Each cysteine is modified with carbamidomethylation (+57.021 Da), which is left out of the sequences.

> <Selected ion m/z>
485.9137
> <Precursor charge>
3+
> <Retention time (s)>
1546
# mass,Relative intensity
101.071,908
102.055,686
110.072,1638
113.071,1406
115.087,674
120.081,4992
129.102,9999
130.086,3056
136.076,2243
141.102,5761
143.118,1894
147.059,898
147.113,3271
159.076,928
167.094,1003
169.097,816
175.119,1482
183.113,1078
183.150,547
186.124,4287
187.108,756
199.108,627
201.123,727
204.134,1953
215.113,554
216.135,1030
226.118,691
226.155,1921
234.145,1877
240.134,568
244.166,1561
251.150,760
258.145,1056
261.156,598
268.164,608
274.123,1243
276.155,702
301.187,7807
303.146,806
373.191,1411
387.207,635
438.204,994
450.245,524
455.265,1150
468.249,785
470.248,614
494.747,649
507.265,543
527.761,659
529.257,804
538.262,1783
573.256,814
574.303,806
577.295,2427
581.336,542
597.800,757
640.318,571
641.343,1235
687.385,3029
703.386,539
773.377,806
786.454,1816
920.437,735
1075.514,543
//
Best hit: (+43.01)-MKVDRSDLSFSK [80%]
Observed mass: 1454.719 Da
Interpreted peaks:
mz,ion
147.113,y(1) +K
234.145,y(2) +S
468.249,y(4) +SF
470.248,y(8)(2+)
527.761,y(9)(2+) +D
577.295,y(10)(2+) +V
641.343,y(11)(2+) +K
303.146,b(2) +(+43.01)-MK
438.204,b(7)(2+)
494.747,b(8)(2+) +L
1075.514,b(9) +S
538.262,b(9)(2+)
129.102,y(1)-H2O
130.086,y(1)-NH3
216.135,y(2)-H2O
529.257,b(9)-H2O(2+)
147.059,a(1)
120.081,immonium F

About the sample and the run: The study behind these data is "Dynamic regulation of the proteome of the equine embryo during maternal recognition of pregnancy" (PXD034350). Biological source: Equus caballus. Embryo samples concentrated on 10K Amicon filters, short SDS-PAGE, in-gel reduction, alkylation, LysC and trypsin digestion; nano-LC on a 50 cm C18 EasySpray column coupled to a Q Exactive HF-X, data-dependent acquisition, MaxQuant analysis. The protease used was trypsin. Fragmentation used: HCD.